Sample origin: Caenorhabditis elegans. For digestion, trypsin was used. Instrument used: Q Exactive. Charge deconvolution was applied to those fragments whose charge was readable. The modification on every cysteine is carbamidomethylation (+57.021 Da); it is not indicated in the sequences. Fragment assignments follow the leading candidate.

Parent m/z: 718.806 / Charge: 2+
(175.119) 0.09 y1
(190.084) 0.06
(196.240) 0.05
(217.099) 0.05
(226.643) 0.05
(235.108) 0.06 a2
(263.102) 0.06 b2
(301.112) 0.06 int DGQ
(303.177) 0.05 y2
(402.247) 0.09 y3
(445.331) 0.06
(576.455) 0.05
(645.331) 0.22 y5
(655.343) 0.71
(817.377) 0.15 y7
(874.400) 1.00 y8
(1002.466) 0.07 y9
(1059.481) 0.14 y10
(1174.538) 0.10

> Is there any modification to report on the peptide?
Negative.

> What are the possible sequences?
FDDGQGGDNEVQR
Confidence: near certain

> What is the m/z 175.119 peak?
The identity of the m/z 175.119 peak is y1: the last residue (R), charge 1+.

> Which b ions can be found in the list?
b2.

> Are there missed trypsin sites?
No missed sites.

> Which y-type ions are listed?
y1, y2, y3, y5, y7, y8, y9 and y10.